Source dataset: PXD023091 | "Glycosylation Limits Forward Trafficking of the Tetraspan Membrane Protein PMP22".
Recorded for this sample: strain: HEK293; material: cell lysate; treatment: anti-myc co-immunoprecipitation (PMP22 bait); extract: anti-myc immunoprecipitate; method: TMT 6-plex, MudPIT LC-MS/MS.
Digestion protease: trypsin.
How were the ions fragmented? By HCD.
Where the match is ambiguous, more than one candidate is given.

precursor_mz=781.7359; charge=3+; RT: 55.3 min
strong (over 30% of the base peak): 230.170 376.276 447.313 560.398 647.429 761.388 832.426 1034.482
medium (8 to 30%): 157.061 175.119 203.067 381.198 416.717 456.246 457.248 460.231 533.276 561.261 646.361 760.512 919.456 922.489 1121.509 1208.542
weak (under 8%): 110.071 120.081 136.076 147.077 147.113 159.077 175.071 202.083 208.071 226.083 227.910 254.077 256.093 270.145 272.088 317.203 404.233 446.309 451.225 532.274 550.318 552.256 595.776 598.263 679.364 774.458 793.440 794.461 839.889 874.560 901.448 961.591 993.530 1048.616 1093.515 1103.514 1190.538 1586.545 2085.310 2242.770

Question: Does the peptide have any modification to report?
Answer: Yes. Modification(s): a TMT 6/10/11-plex tag on the N-terminus and a TMT 6/10/11-plex tag on K19.

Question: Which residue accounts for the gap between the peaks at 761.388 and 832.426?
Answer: The observed gap, 71.038, agrees with the residue mass of alanine (A), 71.037.

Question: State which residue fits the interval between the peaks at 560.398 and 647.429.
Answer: That is a gap of 87.031, so it matches serine (S) (residue mass 87.032).

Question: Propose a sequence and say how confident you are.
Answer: [TMT6plex]-SSELDASDSSSSSNLSLAK[TMT6plex]
Match probability: 0.99
Other possibilities: none

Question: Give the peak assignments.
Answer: 647.429 = y4, 761.388 = b5, 447.313 = y2, 376.276 = y1, 1034.482 = b8, 832.426 = b6, 230.170 = whole tag, 560.398 = y3, 533.276 = b3, 646.361 = b4, 919.456 = b7, 760.512 = y5, 157.061 = SS-H2O internal, 1121.509 = b9, 1208.542 = b10, 203.067 = SD internal, 202.083 = SN internal, 175.071 = SS internal, 1103.514 = b9-H2O, 317.203 = b1, 1190.538 = b10-H2O, 961.591 = y7, 874.560 = y6, 1048.616 = y8, 147.077 = SS-CO internal, 901.448 = b7-H2O, 404.233 = b2, 159.077 = AS internal, 1093.515 = a9

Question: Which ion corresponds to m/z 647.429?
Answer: The signal at m/z 647.429 corresponds to y4, namely the last 4 residues (SLAK), charge 1+.

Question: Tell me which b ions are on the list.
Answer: b1, b2, b3, b4, b5, b6, b7, b8, b9 and b10.

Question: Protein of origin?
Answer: MAP/microtubule affinity-regulating kinase 3 (MARK3, P27448), residues 368 to 386.